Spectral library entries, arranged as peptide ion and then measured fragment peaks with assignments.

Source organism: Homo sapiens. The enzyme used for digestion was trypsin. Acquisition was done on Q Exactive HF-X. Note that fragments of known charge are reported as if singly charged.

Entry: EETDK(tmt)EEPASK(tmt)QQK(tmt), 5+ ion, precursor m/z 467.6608
<peaks>
m/z: 101.071 int: 5.7 ion: imm(Q)
m/z: 102.055 int: 28.1 ion: a1
m/z: 110.072 int: 16.7
m/z: 141.103 int: 6.9
m/z: 175.120 int: 12.8
m/z: 195.077 int: 11.1
m/z: 213.088 int: 10.1
m/z: 217.083 int: 7.5 ion: int(TD)
m/z: 230.171 int: 100.0 ion: tag ion
m/z: 231.098 int: 11.3 ion: a2
m/z: 241.083 int: 17.6 ion: b2-18
m/z: 259.093 int: 12.0 ion: b2
m/z: 313.245 int: 9.8
m/z: 330.271 int: 14.5
m/z: 331.219 int: 7.2
m/z: 376.277 int: 40.8 ion: y1
m/z: 386.262 int: 5.9
m/z: 445.300 int: 8.9 ion: int(SK(tmt))
m/z: 473.294 int: 10.7 ion: int(DK(tmt))
m/z: 487.309 int: 21.1 ion: y2-17
m/z: 504.336 int: 12.6 ion: y2
m/z: 574.340 int: 8.6 ion: int(TDK(tmt))
m/z: 598.341 int: 8.6
m/z: 602.337 int: 5.2 ion: int(DK(tmt)E)
m/z: 613.386 int: 7.2 ion: int(PASK(tmt))
m/z: 615.367 int: 5.7 ion: y3-17
m/z: 703.384 int: 11.5 ion: int(ETDK(tmt))
m/z: 796.406 int: 6.7
m/z: 814.417 int: 12.9 ion: b5-18
m/z: 832.428 int: 6.7 ion: b5
m/z: 934.580 int: 9.7
m/z: 943.461 int: 7.6 ion: b6-18
m/z: 989.652 int: 15.1 ion: y4
m/z: 1059.660 int: 14.5 ion: y5-17
m/z: 1076.686 int: 37.3 ion: y5
m/z: 1147.728 int: 12.1 ion: y6
m/z: 1226.764 int: 5.5 ion: y7-18
m/z: 1244.777 int: 24.0 ion: y7
m/z: 1401.301 int: 45.9
m/z: 1543.983 int: 17.6
</peaks>
Conf.: confident

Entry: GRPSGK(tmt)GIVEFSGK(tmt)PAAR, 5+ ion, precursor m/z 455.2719
<peaks>
m/z: 102.055 int: 9.8 ion: imm(E)
m/z: 110.071 int: 14.6
m/z: 120.081 int: 39.7 ion: imm(F)
m/z: 175.119 int: 25.9 ion: y1
m/z: 197.104 int: 17.8 ion: b2-17
m/z: 214.130 int: 10.4 ion: b2
m/z: 230.171 int: 49.0 ion: tag ion
m/z: 330.271 int: 6.1
m/z: 376.277 int: 7.2
m/z: 397.220 int: 6.8 ion: y4-17
m/z: 414.247 int: 17.5 ion: y4
m/z: 415.288 int: 6.2 ion: int(GK(tmt))
m/z: 502.320 int: 8.9 ion: int(SGK(tmt))
m/z: 577.323 int: 6.5
m/z: 656.394 int: 6.4 ion: int(PSGK(tmt)G)
m/z: 771.512 int: 7.1 ion: y5
m/z: 784.501 int: 6.9 ion: a6
m/z: 812.496 int: 20.9 ion: b6
m/z: 828.527 int: 21.8 ion: y6
m/z: 841.522 int: 21.4 ion: a7
m/z: 869.517 int: 100.0 ion: b7
m/z: 909.533 int: 52.5
m/z: 915.559 int: 57.6 ion: y7
m/z: 954.607 int: 99.2 ion: a8
m/z: 960.596 int: 11.8
m/z: 982.602 int: 67.2 ion: b8
m/z: 1036.553 int: 6.0
m/z: 1053.676 int: 20.4 ion: a9
m/z: 1062.628 int: 59.9 ion: y8
m/z: 1081.671 int: 23.1 ion: b9
m/z: 1173.661 int: 22.9 ion: y9-18
m/z: 1182.719 int: 16.1 ion: a10
m/z: 1191.671 int: 35.3 ion: y9
m/z: 1210.714 int: 26.9 ion: b10
m/z: 1290.739 int: 8.4 ion: y10
m/z: 1444.891 int: 5.8
m/z: 1558.933 int: 13.4
m/z: 1660.035 int: 6.3
m/z: 1817.259 int: 8.5
m/z: 1819.156 int: 7.0
</peaks>
Conf.: confident